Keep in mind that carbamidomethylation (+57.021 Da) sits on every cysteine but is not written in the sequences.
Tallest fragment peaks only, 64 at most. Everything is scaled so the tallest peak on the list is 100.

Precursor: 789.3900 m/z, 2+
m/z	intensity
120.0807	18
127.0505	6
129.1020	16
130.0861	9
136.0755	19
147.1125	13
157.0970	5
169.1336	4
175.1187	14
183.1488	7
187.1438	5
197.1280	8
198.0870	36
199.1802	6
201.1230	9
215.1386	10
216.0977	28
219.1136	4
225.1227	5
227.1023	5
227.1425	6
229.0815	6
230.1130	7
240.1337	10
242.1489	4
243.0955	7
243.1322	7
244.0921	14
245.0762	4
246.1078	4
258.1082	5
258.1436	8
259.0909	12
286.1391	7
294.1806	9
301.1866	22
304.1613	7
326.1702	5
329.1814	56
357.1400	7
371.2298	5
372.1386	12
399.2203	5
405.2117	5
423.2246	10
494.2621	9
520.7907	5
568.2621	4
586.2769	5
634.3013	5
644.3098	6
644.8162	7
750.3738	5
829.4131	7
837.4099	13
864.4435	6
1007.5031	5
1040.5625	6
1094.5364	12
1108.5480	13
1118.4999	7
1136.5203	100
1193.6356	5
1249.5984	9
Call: (carb)-TALLPSDSVFAEER
Chance of being right: 0.99
Mass error: -5.0 ppm
Matched intensity: 48%
Bonds covered: 7 of 13
Species: Homo sapiens
Labelled peaks: 1136.5203: y10; 329.1814: b3; 198.0870: b2-18; 216.0977: b2; 301.1866: a3; 120.0807: imm F; 175.1187: y1; 837.4099: y7; 259.0909: internal-EE; 1249.5984: y11; 304.1613: y2; 1118.4999: y10-18; 405.2117: internal-SVFA; 750.3738: y6; 219.1136: internal-FA

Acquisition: The sample was sourced from Homo sapiens. Proteolytic enzyme: trypsin. The experiment used HCD for fragmentation.